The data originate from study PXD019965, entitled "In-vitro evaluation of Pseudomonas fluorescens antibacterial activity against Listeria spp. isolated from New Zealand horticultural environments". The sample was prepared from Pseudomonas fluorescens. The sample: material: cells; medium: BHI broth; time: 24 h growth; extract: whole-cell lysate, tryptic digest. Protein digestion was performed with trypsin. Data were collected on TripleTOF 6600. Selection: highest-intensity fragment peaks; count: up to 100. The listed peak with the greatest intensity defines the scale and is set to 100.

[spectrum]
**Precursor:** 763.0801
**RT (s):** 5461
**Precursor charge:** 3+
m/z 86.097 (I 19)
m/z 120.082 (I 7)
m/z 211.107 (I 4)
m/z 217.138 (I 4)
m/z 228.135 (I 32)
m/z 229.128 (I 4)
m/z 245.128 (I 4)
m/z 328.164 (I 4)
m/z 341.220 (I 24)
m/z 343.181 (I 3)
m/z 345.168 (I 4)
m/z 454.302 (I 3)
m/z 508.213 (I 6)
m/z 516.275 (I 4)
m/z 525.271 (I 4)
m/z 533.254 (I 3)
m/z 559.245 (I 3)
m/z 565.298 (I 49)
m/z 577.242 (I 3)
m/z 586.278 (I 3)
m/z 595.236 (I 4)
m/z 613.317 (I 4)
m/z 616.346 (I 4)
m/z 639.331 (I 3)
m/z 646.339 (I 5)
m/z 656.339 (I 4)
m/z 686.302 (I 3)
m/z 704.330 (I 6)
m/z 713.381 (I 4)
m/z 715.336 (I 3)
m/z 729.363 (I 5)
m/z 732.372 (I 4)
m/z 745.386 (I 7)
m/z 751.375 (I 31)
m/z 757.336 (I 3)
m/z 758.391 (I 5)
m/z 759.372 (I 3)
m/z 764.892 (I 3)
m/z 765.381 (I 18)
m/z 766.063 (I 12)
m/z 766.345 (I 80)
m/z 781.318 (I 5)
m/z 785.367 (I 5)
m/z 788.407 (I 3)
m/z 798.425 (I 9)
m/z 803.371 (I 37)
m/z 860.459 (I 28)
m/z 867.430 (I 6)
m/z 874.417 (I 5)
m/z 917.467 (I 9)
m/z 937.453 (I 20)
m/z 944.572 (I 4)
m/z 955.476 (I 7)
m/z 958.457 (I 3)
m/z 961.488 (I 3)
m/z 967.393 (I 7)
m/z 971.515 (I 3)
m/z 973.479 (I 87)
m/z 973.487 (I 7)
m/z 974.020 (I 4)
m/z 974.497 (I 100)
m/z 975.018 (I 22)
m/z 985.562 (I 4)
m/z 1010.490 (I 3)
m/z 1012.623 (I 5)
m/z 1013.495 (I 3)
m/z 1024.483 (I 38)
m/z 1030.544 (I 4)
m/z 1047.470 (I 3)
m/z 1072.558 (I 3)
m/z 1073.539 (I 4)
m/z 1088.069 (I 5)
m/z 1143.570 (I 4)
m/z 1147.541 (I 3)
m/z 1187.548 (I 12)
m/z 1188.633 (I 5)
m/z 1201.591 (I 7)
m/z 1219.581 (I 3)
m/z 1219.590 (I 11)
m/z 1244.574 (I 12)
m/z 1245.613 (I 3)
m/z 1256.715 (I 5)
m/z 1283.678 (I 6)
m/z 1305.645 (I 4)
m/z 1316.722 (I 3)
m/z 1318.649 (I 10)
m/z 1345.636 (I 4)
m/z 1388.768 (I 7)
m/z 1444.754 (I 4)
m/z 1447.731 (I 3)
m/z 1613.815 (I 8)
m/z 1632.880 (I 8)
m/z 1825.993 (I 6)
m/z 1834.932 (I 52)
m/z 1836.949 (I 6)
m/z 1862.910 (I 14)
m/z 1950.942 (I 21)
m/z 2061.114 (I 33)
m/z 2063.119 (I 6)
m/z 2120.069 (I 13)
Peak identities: 944.572 y8 | 1316.722 y11 +EQD | 917.467 y16++ | 974.020 y17++ +L | 1030.544 y18++ +L | 228.135 b2 +LN | 341.220 b3 +L | 454.302 b4 +L | 971.515 b9 | 211.107 b2-NH3 | 639.331 b6-NH3 | 955.476 b17-NH3++ | 86.097 L/I immonium | 120.082 F immonium
Sequences that fit:
1. LNLLDSPFAEQDLNRVTTLK (fairly confident, 90%)
Elemental formula: C101H167N27O33 | Share of listed intensity explained: 11% | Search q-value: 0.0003